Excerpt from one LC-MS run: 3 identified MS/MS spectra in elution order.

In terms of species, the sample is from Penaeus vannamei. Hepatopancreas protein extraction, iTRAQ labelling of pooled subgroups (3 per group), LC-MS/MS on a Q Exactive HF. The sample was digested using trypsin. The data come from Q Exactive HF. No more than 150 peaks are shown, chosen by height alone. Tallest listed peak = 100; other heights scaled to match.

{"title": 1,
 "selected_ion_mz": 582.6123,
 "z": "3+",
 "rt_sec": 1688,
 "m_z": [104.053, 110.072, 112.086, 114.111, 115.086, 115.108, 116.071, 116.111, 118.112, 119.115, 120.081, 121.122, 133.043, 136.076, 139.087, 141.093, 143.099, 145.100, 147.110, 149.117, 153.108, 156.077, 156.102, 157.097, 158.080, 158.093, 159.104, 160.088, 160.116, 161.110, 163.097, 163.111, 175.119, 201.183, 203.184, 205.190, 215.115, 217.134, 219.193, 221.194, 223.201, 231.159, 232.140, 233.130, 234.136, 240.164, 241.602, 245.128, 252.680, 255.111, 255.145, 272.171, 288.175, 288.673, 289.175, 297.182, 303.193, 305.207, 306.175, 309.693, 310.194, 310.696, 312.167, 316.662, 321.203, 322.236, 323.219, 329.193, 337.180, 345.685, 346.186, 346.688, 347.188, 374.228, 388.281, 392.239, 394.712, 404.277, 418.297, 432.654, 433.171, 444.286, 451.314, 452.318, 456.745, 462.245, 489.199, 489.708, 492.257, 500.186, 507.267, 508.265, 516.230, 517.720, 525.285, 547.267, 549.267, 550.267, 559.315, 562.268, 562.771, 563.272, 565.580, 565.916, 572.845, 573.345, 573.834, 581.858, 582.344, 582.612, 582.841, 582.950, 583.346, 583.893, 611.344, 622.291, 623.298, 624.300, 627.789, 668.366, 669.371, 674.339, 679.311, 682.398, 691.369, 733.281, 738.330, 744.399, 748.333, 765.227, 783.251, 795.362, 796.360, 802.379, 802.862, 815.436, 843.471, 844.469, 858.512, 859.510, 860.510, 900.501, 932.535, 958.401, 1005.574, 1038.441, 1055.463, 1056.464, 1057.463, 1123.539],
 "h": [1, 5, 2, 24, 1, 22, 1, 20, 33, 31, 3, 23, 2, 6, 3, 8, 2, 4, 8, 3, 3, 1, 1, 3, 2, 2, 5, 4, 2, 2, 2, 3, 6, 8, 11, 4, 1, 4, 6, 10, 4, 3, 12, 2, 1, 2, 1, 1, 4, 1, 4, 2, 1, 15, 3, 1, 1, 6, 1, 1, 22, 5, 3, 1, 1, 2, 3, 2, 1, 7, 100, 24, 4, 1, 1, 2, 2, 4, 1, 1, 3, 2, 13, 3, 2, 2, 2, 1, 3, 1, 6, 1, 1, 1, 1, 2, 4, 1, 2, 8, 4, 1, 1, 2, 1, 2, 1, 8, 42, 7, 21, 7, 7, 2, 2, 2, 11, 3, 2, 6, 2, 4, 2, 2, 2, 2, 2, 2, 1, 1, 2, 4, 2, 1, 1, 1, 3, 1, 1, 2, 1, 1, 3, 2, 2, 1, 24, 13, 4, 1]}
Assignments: 346.186 (b3++); 118.112 (reporter); 119.115 (reporter); 114.111 (reporter); 1055.463 (y9+); 346.688 (b3++ iso1); 121.122 (reporter); 115.108 (reporter); 116.111 (reporter); 288.673 (b2++); 1056.464 (y9+ iso1); 623.298 (y5+); 562.268 (b7++); 582.612 (precursor+++); 582.950 (precursor+++ iso1); 136.076 (imm(Y)); 175.119 (y1+); 1057.463 (y9+ iso2); 674.339 (b3-NH3+); 562.771 (b7++ iso1); 347.188 (b3++ iso2); 255.145 (y2-NH3+); 624.300 (y5+ iso1); 312.167 (y3-NH3+); 433.171 (internal DPYG); 289.175 (b2++ iso1); 492.257 (y4+); 231.159 (b1++); 691.369 (b3+); 329.193 (y3+); 627.789 (b8++); 738.330 (y6+); 112.086 (imm(R-NH3)); 272.171 (y2+); 394.712 (b4++); 958.401 (y8+); 158.093 (y1-NH3+); 559.315 (b2-NH3+); 1038.441 (y9-NH3+); 337.180 (b3-H2O++); 104.053 (imm(M)); 1123.539 (b7+); 563.272 (b7++ iso2)
Possible identities:
1. [+304.2054]-RDDPYGDMYGPR [confident]
Molecular formula: C68[13C]7H112N21[15N]O24S; Calculated mass: 1744.8146 Da; Precursor mass error: +0.3 ppm; Source protein: Putative RNA-binding protein 4 isoform X2 (C7M84_002401, A0A3R7MK72); Species: Penaeus vannamei; Stretches of unproven order: Y5-G6

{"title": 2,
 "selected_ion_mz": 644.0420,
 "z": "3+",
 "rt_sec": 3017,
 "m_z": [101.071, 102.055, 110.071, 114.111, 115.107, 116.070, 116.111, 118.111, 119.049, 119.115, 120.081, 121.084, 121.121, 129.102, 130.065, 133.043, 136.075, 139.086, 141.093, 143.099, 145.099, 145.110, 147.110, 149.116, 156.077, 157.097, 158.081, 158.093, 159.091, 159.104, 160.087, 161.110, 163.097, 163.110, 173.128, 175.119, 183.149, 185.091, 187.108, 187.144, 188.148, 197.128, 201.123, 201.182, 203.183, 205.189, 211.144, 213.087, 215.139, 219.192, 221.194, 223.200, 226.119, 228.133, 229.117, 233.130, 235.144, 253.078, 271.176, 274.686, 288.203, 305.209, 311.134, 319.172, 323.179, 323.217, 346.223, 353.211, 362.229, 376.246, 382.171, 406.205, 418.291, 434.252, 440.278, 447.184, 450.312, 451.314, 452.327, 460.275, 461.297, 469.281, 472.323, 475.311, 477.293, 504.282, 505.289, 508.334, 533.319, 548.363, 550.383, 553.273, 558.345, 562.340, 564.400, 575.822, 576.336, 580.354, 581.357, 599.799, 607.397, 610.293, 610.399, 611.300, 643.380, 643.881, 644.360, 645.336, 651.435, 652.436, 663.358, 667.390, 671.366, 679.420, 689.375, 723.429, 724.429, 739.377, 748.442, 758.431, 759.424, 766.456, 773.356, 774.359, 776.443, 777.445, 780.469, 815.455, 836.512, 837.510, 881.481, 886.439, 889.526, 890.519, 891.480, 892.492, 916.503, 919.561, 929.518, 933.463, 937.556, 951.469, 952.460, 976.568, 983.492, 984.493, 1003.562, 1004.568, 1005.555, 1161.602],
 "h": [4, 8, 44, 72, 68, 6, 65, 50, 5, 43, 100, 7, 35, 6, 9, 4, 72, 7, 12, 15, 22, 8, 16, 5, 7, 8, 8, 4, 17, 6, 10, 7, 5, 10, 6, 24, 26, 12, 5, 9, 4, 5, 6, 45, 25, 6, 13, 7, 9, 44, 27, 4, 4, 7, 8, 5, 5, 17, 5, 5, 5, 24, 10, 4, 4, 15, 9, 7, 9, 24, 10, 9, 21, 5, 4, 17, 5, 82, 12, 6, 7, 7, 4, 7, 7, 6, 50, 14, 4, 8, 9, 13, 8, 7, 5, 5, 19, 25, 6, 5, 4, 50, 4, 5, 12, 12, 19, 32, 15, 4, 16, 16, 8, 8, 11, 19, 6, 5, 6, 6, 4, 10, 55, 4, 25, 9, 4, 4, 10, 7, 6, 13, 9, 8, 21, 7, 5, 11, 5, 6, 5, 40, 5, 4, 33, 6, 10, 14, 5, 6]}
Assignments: 451.314 (y1+); 114.111 (reporter); 115.107 (reporter); 116.111 (reporter); 118.111 (reporter); 119.115 (reporter); 121.121 (reporter); 776.443 (b5+); 305.209 (tag ion); 576.336 (b3+); 663.358 (b4+); 651.435 (y3+); 1003.562 (b7+); 362.229 (b1+); 777.445 (b5+ iso1); 889.526 (b6+); 550.383 (y2+); 102.055 (imm(E)); 461.297 (b2+); 758.431 (b5-H2O+); 748.442 (a5+); 652.436 (y3+ iso1); 780.469 (y4+)
Possible identities:
1. [+304.2054]-GVDSLLNFETVK[+304.2054] [fairly confident]
Molecular formula: C73[13C]14H144N20[15N]2O26; Calculated mass: 1929.1033 Da; Precursor mass error: +0.5 ppm; Source protein: ATP-binding cassette sub-family B member 6 (C7M84_006361, A0A423TFA8); Species: Penaeus vannamei; Stretches of unproven order: none

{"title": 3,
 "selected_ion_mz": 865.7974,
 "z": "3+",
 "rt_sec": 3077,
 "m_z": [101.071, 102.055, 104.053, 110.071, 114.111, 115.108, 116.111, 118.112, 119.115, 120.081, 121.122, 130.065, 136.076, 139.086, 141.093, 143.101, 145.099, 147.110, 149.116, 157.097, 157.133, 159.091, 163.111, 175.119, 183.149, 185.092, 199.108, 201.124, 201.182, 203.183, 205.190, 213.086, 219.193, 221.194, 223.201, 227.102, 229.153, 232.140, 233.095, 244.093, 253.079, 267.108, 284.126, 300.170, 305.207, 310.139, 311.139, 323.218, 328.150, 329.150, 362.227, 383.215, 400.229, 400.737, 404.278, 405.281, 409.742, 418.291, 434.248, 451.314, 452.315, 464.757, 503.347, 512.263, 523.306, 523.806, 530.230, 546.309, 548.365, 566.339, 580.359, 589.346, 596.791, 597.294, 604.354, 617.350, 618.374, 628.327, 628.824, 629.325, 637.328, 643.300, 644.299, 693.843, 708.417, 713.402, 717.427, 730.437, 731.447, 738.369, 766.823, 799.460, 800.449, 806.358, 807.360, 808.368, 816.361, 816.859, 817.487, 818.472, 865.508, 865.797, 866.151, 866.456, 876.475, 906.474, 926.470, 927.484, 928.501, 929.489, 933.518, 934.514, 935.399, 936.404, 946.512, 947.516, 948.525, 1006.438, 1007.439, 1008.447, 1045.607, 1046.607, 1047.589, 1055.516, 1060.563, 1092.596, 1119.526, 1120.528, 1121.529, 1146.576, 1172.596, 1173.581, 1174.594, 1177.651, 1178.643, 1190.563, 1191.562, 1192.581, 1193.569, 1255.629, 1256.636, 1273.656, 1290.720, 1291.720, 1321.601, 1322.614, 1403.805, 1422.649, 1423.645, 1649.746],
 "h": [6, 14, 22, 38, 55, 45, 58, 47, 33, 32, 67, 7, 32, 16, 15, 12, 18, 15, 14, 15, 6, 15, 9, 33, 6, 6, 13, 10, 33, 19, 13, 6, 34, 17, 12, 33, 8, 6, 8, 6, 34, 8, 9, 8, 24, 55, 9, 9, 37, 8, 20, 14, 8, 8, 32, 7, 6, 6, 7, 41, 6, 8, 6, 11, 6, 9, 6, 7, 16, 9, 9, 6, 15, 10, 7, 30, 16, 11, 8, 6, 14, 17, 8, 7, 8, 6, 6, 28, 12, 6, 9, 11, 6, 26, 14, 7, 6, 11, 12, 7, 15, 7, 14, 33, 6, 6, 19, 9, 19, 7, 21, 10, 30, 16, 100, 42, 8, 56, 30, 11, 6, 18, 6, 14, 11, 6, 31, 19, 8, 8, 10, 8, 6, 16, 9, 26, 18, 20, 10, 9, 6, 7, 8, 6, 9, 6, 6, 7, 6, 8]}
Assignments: 121.122 (reporter); 116.111 (reporter); 114.111 (reporter); 118.112 (reporter); 115.108 (reporter); 451.314 (y1+); 110.071 (imm(H)); 119.115 (reporter); 404.278 (b1+); 104.053 (imm(M)); 933.518 (b6+); 1192.581 (y8+); 926.470 (y6+); 1046.607 (b7+); 618.374 (b3+); 1177.651 (b8+); 596.791 (y8++); 1055.516 (y7+); 102.055 (imm(E)); 597.294 (y8++ iso1); 934.514 (b6+ iso1); 580.359 (y2+); 1290.720 (b9+); 865.797 (precursor+++); 405.281 (b1+ iso1); 1291.720 (b9+ iso1); 1403.805 (b10+); 452.315 (y1+ iso1); 503.347 (b2+)
Possible identities:
1. [+304.2054]-VVDISDIMIIHEGSSDEK[+304.2054] [confident]
Molecular formula: C98[13C]14H187N27[15N]2O38S; Calculated mass: 2594.3723 Da; Precursor mass error: -0.7 ppm; Source protein: Putative speckle targeted PIP5K1A-regulated poly(A) polymerase-like (C7M84_011655, A0A423T0U2); Species: Penaeus vannamei; Stretches of unproven order: I4-D6, G13-D16